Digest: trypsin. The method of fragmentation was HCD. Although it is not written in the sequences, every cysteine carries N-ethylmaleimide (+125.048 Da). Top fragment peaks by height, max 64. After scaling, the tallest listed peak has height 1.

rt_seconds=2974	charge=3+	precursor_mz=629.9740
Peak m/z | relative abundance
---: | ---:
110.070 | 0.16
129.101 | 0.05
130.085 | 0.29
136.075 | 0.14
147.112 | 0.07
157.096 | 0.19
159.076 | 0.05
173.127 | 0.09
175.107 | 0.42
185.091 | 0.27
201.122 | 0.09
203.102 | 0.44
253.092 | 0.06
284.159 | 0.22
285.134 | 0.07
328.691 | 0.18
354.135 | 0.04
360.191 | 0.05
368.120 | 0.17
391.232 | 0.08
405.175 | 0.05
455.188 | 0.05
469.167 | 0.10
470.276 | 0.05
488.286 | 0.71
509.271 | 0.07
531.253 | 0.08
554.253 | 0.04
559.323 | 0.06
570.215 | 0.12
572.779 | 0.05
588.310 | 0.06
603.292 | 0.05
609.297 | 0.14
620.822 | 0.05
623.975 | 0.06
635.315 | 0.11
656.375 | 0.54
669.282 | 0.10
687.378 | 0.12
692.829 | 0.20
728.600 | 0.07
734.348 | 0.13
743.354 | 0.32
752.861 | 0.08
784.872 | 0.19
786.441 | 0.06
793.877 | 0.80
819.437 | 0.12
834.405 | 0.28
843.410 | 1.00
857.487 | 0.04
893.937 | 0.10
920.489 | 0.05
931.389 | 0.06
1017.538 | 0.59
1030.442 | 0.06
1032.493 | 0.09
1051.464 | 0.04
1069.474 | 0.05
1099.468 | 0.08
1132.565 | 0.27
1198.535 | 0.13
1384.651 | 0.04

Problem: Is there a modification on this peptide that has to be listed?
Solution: Yes, record deamidation on N6.

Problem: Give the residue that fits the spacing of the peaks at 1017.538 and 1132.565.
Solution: gap=115.027; residue=aspartate (D); residue mass=115.027

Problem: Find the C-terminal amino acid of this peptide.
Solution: Lysine, written K.

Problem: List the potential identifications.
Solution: TTVTTN[Deamidated]HDPTYPAPPFK - near certain

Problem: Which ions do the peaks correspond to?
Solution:
| m/z | ion |
|---|---|
| 110.070 | imm(H) |
| 129.101 | y1-H2O+ |
| 130.085 | y1-NH3+ |
| 136.075 | imm(Y) |
| 147.112 | y1+ |
| 173.127 | internal-TV-CO |
| 175.107 | a2+ |
| 185.091 | b2-H2O+ |
| 201.122 | internal-TV |
| 203.102 | b2+ |
| 253.092 | internal-N[Deamidated]H |
| 284.159 | b3-H2O+ |
| 328.691 | y6++ |
| 368.120 | internal-N[Deamidated]HD |
| 391.232 | y3+ |
| 455.188 | internal-TTN[Deamidated]H |
| 469.167 | internal-TN[Deamidated]HD |
| 470.276 | y4-H2O+ |
| 488.286 | y4+ |
| 509.271 | y9++ |
| 559.323 | y5+ |
| 623.975 | prec-H2O+++ |
| 635.315 | y11++ |
| 656.375 | y6+ |
| 692.829 | y12++ |
| 734.348 | y13-H2O++ |
| 743.354 | y13++ |
| 784.872 | y14-H2O++ |
| 793.877 | y14++ |
| 819.437 | y7+ |
| 834.405 | y15-H2O++ |
| 843.410 | y15++ |
| 893.937 | y16++ |
| 920.489 | y8+ |
| 1017.538 | y9+ |
| 1051.464 | b10-H2O+ |
| 1069.474 | b10+ |
| 1132.565 | y10+ |
| 1384.651 | y12+ |